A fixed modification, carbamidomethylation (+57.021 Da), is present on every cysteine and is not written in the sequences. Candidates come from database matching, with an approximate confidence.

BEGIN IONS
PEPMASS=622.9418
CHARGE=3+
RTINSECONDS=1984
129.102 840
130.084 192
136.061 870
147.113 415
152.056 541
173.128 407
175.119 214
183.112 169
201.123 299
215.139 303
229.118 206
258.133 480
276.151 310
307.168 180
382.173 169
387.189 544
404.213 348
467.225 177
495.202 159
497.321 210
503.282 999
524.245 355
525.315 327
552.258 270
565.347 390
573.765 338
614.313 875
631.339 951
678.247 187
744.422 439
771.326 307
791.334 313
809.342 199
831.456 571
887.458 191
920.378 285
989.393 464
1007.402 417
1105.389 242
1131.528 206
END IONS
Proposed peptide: LESHGSS[+79.9663]EESLQVQEK (65%); or LESHGS[+79.9663]SEESLQVQEK (30%)
The site of the modification is ambiguous.
Protein match: Versican core protein (Vcan, Q62059)
Location: 2580-2595
Organism: Mus musculus
Observed mass: 1865.804 Da
Assigned peaks, taking the likeliest candidate: 129.102 y1-H2O, 130.084 y1-NH3, 147.113 y1, 173.128 SL-CO internal, 183.112 SL-H2O internal, 201.123 SL internal, 215.139 a2, 276.151 y2, 307.168 y5-H2O^2, 387.189 y3-NH3, 404.213 y3, 467.225 b4, 503.282 y4, 524.245 b5, 614.313 y5-NH3, 631.339 y5, 744.422 y6, 809.342 b8-H3PO4, 831.456 y7, 1105.389 b10-H2O

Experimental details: Sampled organism(s): Mus musculus. Experimental condition: strain: MMTV-PyMT tumour-derived cancer cells; material: cultured tumour epithelial cells; time: 2 days; extract: phosphopeptides (TiO2 enrichment). Enzyme: trypsin. The experiment used Q Exactive as its mass spectrometer.